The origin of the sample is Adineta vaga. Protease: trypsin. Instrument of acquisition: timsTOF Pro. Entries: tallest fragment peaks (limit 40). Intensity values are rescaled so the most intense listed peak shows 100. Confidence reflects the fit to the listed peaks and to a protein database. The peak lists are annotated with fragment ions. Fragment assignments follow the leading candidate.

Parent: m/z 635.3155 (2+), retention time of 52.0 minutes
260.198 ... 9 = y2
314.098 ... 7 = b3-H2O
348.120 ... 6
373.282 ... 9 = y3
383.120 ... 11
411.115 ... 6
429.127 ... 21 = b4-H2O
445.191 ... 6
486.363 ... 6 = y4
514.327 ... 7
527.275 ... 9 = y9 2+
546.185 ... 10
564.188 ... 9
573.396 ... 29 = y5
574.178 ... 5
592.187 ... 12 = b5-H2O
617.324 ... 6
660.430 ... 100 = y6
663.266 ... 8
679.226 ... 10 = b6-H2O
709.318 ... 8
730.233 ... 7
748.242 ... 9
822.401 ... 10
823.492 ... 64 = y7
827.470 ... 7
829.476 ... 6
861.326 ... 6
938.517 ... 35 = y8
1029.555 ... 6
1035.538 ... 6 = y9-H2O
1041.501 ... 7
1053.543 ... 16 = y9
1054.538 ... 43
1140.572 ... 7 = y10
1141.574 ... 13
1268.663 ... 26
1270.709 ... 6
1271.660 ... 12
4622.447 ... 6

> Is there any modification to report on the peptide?
No, none to report.

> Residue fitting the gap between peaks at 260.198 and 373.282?
Delta = 113.084; match: leucine or isoleucine (L/I) (residue mass 113.084).

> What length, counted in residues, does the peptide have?
11 residues long.

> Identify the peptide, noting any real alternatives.
ESDDYSSIILK - 0.99

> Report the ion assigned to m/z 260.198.
For m/z 260.198, the assignment is y2: the last 2 residues (LK), charge 1+.